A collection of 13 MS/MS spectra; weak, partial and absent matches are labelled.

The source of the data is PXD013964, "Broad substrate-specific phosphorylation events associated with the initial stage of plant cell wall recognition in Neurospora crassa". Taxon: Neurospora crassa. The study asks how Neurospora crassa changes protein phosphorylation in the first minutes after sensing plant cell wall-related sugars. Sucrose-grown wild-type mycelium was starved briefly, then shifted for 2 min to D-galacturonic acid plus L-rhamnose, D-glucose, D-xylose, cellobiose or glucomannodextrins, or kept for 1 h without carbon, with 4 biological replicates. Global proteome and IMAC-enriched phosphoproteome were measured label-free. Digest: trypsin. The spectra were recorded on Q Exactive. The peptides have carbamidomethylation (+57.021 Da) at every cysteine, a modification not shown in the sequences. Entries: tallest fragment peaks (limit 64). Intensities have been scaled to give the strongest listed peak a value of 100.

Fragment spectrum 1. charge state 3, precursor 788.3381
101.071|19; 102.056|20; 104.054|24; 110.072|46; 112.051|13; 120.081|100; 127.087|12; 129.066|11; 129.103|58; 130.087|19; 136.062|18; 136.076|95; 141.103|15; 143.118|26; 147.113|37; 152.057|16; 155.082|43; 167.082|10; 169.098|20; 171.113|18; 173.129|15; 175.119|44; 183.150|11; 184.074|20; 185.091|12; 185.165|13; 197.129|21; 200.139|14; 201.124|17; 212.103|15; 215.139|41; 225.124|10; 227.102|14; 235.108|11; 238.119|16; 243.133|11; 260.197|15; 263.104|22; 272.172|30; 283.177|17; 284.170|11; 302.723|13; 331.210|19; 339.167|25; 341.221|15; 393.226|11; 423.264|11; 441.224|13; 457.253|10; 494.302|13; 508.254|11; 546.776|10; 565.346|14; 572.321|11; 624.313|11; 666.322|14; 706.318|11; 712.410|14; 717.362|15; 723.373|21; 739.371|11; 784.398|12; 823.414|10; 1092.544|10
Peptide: KATPPS(ph)PSYMS(ph)SEQFAAYLK [speculative] / KATPPS(ph)PSYMSS(ph)EQFAAYLK [speculative] / KAT(ph)PPSPSYMS(ph)SEQFAAYLK [speculative] / KAT(ph)PPS(ph)PSYMSSEQFAAYLK [speculative]
Positional isomers that this scan does not fully resolve.
Fragment ions (first sequence):
147.113  y1
260.197  y2
423.264  y3
494.302  y4
565.346  y5
712.410  y6
200.139  b2
129.103  y1-H2O
130.087  y1-NH3
283.177  b3-H2O
101.071  imm(Q)
102.056  imm(E)
104.054  imm(M)
120.081  imm(F)
136.076  imm(Y)

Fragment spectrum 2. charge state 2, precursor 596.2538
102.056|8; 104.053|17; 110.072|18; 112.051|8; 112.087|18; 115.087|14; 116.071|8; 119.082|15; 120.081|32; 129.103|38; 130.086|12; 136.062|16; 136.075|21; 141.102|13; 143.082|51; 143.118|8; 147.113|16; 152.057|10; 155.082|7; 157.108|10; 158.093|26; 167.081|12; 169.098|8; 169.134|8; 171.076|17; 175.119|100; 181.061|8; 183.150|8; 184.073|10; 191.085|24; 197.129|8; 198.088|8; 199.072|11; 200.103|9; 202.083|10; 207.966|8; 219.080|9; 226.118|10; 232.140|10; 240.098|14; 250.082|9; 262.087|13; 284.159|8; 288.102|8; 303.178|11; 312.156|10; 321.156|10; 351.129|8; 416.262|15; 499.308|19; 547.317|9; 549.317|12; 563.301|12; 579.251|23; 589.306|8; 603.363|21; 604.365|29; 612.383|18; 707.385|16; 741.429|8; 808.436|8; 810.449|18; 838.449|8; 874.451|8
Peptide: (ac)-S(ph)SSTGTGFLGR [tentative] / (ac)-SS(ph)STGTGFLGR [speculative] / (ac)-SSS(ph)TGTGFLGR [speculative]
Positional isomers that this scan does not fully resolve.
Fragment ions (first sequence):
175.119  y1
232.140  y2
549.317  y5
707.385  y7
808.436  y8
157.108  y1-H2O
158.093  y1-NH3
199.072  b2-H3PO4
112.087  imm(R-NH3)
120.081  imm(F)

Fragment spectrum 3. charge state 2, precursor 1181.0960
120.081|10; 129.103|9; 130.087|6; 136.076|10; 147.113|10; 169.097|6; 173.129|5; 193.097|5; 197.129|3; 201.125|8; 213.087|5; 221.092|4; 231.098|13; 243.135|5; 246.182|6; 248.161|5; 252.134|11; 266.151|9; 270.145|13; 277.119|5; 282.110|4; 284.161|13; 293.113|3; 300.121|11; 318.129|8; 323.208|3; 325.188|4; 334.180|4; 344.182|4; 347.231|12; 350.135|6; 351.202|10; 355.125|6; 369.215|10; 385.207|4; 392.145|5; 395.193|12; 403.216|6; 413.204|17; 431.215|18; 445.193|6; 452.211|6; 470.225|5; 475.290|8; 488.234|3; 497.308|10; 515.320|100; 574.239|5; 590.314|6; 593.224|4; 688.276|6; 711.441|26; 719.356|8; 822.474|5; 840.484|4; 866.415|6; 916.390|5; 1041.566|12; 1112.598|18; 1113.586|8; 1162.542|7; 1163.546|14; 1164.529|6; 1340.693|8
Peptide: LSTEIGYEQDIASNEPVPATVK [firm]
Chemical formula: C103H165N25O38
Mass error: +1.1 ppm
Backbone bonds with an ion: 10 of 21
Order not fixed by the main ion series: L1-S2, T3-E4, I5-I11, S13-N14, P16-V17, P18-A19
Fragment ions:
147.113  y1
246.182  y2
347.231  y3
515.320  y5
711.441  y7
840.484  y8
1041.566  y10
1112.598  y11
201.125  b2
431.215  b4
129.103  y1-H2O
130.087  y1-NH3
497.308  y5-H2O
822.474  y8-H2O
284.161  b3-H2O
413.204  b4-H2O
173.129  a2
169.097  int PA
193.097  int GY-CO
197.129  int PV
213.087  int TE-H2O
221.092  int GY
231.098  int TE
243.135  int EI
252.134  int PAT-H2O
270.145  int PAT
293.113  int YE
300.121  int STE-H2O
318.129  int STE
334.180  int IGY
344.182  int TEI
350.135  int GYE
369.215  int VPAT
136.076  imm(Y)

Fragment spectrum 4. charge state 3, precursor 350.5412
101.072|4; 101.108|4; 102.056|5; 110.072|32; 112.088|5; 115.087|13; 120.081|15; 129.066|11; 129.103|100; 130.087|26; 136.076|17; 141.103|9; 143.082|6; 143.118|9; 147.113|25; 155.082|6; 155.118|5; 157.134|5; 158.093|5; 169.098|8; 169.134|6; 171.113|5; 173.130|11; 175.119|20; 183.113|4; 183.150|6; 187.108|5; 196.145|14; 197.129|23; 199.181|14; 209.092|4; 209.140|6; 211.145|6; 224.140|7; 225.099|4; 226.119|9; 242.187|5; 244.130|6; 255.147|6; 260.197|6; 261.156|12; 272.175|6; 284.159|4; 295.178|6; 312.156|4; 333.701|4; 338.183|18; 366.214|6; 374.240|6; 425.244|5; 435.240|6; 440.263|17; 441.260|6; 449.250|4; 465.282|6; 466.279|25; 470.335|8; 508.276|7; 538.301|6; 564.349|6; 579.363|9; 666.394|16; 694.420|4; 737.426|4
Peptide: QIAASIYRK [firm]
Chemical formula: C47H80N14O13
Mass error: -1.1 ppm
Backbone bonds with an ion: 5 of 8
Order not fixed by the main ion series: Q1-A3, Y7-R8
Fragment ions:
147.113  y1
466.279  y3
579.363  y4
666.394  y5
333.701  y5 2+
737.426  y6
129.103  y1-H2O
130.087  y1-NH3
449.250  y3-NH3
224.140  b2-H2O
295.178  b3-H2O
366.214  b4-H2O
101.072  a1
101.108  imm(K)
112.088  imm(R-NH3)
136.076  imm(Y)

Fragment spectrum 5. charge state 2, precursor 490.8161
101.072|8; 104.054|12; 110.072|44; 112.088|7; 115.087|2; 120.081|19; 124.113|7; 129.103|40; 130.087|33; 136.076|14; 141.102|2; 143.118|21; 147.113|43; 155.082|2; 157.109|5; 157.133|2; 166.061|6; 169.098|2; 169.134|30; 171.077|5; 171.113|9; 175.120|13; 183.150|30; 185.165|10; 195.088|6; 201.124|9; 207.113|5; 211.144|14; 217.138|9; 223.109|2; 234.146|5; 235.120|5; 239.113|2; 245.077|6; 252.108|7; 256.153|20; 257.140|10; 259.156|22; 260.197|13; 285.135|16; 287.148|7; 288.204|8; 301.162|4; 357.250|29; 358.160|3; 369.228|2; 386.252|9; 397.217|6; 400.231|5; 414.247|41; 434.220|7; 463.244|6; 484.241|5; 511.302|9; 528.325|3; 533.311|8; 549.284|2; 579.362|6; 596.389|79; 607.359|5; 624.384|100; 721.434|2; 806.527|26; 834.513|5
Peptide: RGSIPLPLK [firm]
Chemical formula: C45H81N13O11
Mass error: -0.2 ppm
Backbone bonds with an ion: 6 of 8
Order not fixed by the main ion series: R1-S3
Fragment ions:
147.113  y1
260.197  y2
357.250  y3
301.162  b3
414.247  b4
511.302  b5
256.153  b5 2+
624.384  b6
721.434  b7
834.513  b8
129.103  y1-H2O
130.087  y1-NH3
397.217  b4-NH3
607.359  b6-NH3
386.252  a4
596.389  a6
806.527  a8
112.088  imm(R-NH3)

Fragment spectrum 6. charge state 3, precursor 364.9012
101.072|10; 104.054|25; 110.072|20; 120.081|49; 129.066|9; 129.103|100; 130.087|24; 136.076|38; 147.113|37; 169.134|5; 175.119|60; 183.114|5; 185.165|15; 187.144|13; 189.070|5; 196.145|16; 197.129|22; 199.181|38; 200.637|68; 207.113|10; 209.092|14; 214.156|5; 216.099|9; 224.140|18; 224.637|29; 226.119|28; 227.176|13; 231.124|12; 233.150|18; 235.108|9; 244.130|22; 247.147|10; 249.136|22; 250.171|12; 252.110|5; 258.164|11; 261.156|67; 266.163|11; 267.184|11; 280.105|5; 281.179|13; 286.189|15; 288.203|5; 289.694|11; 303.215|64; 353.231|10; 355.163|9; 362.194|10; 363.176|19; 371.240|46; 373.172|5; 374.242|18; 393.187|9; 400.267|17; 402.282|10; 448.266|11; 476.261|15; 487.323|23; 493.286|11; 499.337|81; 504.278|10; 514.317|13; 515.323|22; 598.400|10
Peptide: KHNLLLINK [firm]
Chemical formula: C50H89N15O12
Mass error: +0.2 ppm
Backbone bonds with an ion: 6 of 8
Order not fixed by the main ion series: K1-H2, N3-L4
Fragment ions:
147.113  y1
261.156  y2
374.242  y3
487.323  y4
266.163  b2
493.286  b4
247.147  b4 2+
129.103  y1-H2O
130.087  y1-NH3
244.130  y2-NH3
249.136  b2-NH3
362.194  b3-H2O
363.176  b3-NH3
476.261  b4-NH3
110.072  imm(H)

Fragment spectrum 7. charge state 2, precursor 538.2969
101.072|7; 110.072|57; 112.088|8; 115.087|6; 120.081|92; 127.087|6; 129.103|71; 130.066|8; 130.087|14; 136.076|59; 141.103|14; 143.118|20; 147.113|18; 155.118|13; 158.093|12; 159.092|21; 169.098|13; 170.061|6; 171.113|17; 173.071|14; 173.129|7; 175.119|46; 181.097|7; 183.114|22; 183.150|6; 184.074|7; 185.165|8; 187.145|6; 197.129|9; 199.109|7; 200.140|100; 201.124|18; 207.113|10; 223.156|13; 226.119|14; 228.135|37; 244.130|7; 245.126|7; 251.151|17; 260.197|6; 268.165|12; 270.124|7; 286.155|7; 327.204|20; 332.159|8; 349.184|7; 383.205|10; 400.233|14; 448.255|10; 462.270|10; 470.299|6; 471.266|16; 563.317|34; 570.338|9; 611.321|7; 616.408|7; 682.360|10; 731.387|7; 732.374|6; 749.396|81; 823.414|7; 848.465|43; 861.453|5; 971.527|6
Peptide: NLVWTLSSR [firm]
Chemical formula: C48H78N14O14
Mass error: -2.7 ppm
Backbone bonds with an ion: 6 of 8
Order not fixed by the main ion series: N1-L2
Fragment ions:
175.119  y1
349.184  y3
462.270  y4
563.317  y5
749.396  y6
848.465  y7
228.135  b2
327.204  b3
158.093  y1-NH3
245.126  y2-NH3
332.159  y3-NH3
731.387  y6-H2O
732.374  y6-NH3
200.140  a2
112.088  imm(R-NH3)
159.092  imm(W)

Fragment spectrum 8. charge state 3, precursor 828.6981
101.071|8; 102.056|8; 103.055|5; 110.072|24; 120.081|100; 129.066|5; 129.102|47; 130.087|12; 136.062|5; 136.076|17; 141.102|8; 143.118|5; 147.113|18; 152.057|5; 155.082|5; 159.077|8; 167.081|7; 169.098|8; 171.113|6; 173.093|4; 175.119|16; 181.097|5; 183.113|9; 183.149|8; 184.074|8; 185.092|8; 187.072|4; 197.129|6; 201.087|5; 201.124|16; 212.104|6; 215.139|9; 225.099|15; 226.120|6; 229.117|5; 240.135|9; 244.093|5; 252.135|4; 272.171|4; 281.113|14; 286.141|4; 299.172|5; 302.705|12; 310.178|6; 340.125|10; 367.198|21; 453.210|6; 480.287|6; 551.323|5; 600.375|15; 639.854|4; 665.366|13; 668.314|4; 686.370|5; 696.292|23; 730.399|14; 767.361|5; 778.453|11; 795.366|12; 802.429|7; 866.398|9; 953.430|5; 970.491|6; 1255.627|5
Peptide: SHDLGGEVASAS(ph)DGDDLLNALGYK [fair] / SHDLGGEVAS(ph)ASDGDDLLNALGYK [speculative]
Positional isomers that this scan does not fully resolve.
Fragment ions (first sequence):
147.113  y1
310.178  y2
367.198  y3
480.287  y4
551.323  y5
665.366  y6
778.453  y7
225.099  b2
340.125  b3
453.210  b4
696.292  b7
795.366  b8
866.398  b9
953.430  b10
129.102  y1-H2O
130.087  y1-NH3
244.093  int GGE
286.141  int DLG
299.172  int LNA
102.056  imm(E)
110.072  imm(H)
136.076  imm(Y)

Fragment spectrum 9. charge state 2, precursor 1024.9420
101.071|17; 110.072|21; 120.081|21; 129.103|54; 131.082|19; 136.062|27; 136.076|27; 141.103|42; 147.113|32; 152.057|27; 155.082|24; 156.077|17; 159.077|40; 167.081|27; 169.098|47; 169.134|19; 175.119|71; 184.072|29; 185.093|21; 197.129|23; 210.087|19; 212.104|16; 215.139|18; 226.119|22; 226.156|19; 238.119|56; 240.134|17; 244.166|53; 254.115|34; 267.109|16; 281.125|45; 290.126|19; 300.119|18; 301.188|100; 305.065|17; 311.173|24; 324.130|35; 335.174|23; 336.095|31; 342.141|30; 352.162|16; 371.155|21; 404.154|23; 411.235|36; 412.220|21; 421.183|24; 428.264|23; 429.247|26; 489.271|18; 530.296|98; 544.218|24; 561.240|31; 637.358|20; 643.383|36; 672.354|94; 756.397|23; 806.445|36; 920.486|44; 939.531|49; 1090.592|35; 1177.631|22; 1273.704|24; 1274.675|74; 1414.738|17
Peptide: GTS(ph)NPAS(ph)PSGLNYITQGPK [good]
Chemical formula: C81H131N23O35P2
Mass error: +2.0 ppm
Backbone bonds with an ion: 12 of 18
Order not fixed by the main ion series: G1-T2, S3-S7, G10-L11
Fragment ions:
147.113  y1
244.166  y2
301.188  y3
429.247  y4
530.296  y5
643.383  y6
806.445  y7
920.486  y8
1090.592  y10
1177.631  y11
1274.675  y12
159.077  b2
129.103  y1-H2O
226.156  y2-H2O
411.235  y4-H2O
412.220  y4-NH3
672.354  y13-H3PO4 2+
1414.738  y14-H3PO4
756.397  y15-H3PO4 2+
342.141  b4-H3PO4
131.082  a2
141.103  int PA-CO
155.082  int GP
167.081  int PS-H2O
169.098  int PA
185.093  int PS
197.129  int IT-H2O
212.104  int NP
215.139  int IT
336.095  int PAS(ph)
101.071  imm(Q)
136.076  imm(Y)

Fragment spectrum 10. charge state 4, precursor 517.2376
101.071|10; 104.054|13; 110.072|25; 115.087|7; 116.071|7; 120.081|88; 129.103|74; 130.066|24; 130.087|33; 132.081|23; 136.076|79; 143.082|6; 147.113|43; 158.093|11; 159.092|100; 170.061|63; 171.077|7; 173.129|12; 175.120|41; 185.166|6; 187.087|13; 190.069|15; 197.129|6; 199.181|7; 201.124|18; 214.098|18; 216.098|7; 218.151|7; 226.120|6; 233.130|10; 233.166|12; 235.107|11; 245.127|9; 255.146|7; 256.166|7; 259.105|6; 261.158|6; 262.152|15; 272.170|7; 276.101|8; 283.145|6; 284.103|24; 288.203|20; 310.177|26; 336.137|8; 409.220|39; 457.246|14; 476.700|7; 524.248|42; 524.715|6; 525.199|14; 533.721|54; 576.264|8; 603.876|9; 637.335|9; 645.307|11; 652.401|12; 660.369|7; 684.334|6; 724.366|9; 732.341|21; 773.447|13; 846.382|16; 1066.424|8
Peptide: NTFHGHEQDIYSLDFSR [firm]
Chemical formula: C91H128N26O30
Mass error: -3.7 ppm
Backbone bonds with an ion: 8 of 16
Order not fixed by the main ion series: N1-T2, F3-D9, I10-Y11
Fragment ions:
175.120  y1
262.152  y2
409.220  y3
524.248  y4
637.335  y5
724.366  y6
216.098  b2
1066.424  b9
533.721  b9 2+
158.093  y1-NH3
245.127  y2-NH3
524.715  b9-H2O 2+
101.071  imm(Q)
110.072  imm(H)
120.081  imm(F)
136.076  imm(Y)

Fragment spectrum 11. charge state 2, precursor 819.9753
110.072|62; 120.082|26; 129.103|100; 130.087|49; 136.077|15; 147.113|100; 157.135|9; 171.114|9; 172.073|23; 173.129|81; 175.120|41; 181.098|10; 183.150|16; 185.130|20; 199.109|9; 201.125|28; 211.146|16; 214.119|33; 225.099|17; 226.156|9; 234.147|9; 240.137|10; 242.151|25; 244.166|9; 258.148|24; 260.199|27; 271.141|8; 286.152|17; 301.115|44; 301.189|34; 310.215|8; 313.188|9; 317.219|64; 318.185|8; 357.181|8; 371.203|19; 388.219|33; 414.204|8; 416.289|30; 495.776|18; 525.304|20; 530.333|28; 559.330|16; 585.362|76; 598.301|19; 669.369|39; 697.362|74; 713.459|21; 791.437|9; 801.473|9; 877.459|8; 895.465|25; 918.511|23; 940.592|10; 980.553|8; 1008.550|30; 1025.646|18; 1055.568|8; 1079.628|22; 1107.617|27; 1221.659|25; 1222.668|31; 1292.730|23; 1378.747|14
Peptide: TVNGEIAQLKPLVEK [good]
Chemical formula: C73H127N19O23
Mass error: +0.5 ppm
Backbone bonds with an ion: 5 of 14
Order not fixed by the main ion series: T1-V2, N3-I6, A7-L9, P11-E14
Fragment ions:
147.113  y1
585.362  y5
713.459  y6
1025.646  y9
201.125  b2
129.103  y1-H2O
130.087  y1-NH3
258.148  y2-H2O
173.129  a2
271.141  int VNG
301.115  int NGE
310.215  int PLV
313.188  int IAQ

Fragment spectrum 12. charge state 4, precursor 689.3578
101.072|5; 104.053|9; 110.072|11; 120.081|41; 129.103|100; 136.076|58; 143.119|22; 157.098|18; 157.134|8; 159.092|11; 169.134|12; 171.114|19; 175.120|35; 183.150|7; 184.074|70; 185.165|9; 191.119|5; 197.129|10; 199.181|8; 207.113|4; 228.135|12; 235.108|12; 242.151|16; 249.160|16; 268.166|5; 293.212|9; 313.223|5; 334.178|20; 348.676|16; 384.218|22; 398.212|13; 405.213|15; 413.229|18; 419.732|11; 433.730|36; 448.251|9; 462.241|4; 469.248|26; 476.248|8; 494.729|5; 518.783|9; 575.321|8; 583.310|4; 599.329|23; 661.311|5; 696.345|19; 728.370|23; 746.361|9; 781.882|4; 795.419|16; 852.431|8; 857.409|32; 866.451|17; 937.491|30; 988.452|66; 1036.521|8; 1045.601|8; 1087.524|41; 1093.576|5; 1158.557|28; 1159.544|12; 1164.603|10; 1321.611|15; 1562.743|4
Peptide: GVPVSHAGFVAAVAGLYAVMEESVTHR [firm]
Chemical formula: C123H192N34O36S
Mass error: +2.2 ppm
Backbone bonds with an ion: 15 of 26
Order not fixed by the main ion series: G1-V2, P3-F9, G15-L16, S23-V24, T25-H26
Fragment ions:
175.120  y1
413.229  y3
207.113  y3 2+
599.329  y5
728.370  y6
857.409  y7
988.452  y8
494.729  y8 2+
1087.524  y9
1158.557  y10
1321.611  y11
661.311  y11 2+
746.361  y13 2+
1562.743  y14
781.882  y14 2+
157.098  b2
852.431  b9
476.248  b10 2+
1093.576  b12
129.103  a2
143.119  int VA-CO
169.134  int VP-CO
171.114  int VA
197.129  int VP
228.135  int VAG
235.108  int YA
242.151  int VAA
334.178  int GLY
405.213  int AGLY
104.053  imm(M)
110.072  imm(H)
120.081  imm(F)
136.076  imm(Y)

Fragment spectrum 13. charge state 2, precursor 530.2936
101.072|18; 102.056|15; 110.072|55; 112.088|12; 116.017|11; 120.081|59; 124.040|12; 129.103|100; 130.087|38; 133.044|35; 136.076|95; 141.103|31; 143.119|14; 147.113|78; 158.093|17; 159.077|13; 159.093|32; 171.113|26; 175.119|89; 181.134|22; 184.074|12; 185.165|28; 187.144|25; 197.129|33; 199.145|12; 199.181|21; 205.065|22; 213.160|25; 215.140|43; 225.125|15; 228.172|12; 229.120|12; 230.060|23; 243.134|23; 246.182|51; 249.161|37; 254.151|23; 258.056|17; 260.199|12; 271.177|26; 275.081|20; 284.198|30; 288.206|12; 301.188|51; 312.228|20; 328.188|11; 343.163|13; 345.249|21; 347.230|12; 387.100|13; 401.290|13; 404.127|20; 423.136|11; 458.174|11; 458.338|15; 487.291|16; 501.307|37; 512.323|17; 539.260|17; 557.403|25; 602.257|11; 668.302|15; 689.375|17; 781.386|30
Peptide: CNEVVIVVK [good]
Chemical formula: C46H82N12O14S
Mass error: -6.4 ppm
Backbone bonds with an ion: 7 of 8
Order not fixed by the main ion series: C1-N2
Fragment ions:
147.113  y1
246.182  y2
345.249  y3
458.338  y4
557.403  y5
275.081  b2
404.127  b3
602.257  b5
129.103  y1-H2O
130.087  y1-NH3
228.172  y2-H2O
258.056  b2-NH3
387.100  b3-NH3
133.044  a1
312.228  int VVI
328.188  int EVV
343.163  int NEV
102.056  imm(E)